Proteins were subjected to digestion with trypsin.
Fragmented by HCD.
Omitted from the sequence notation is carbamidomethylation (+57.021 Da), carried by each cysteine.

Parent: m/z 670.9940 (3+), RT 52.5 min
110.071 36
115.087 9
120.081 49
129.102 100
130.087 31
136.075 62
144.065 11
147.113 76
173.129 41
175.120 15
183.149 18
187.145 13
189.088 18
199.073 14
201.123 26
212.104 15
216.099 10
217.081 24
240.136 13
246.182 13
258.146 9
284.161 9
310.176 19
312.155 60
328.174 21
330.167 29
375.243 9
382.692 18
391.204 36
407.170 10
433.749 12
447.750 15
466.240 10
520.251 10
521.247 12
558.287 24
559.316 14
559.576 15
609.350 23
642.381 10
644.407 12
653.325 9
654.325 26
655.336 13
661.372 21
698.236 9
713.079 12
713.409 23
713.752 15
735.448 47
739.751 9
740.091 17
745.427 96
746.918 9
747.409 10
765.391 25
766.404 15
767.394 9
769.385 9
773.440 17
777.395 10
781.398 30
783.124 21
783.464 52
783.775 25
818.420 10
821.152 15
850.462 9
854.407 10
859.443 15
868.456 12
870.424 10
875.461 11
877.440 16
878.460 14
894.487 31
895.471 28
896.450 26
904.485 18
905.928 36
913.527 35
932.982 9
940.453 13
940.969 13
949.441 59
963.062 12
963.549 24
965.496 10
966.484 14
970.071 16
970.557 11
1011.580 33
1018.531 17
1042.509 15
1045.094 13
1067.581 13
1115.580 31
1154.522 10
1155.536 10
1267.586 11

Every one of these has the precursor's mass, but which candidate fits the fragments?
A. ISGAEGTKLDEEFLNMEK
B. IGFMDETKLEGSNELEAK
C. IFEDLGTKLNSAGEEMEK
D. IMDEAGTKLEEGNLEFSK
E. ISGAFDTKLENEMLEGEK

A fits best. The number of matched b and y ions is 12 for A, 2 for B, 3 for C, 2 for D and 6 for E.

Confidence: 0.99
Assignments:
immonium F	120.08
y1-H2O	129.10
y1-NH3	130.09
y1	147.11
a2	173.13
b2	201.12
internal SGA	216.10
b3-H2O	240.14
b3	258.15
y6-NH3++	382.69
y6++	391.20
y8++	520.25
y4	521.25
y13++	777.40
y6	781.40
y15++	877.44
y16++	905.93
y17-H2O++	940.45
y17++	949.44
y9	1154.52
y10	1267.59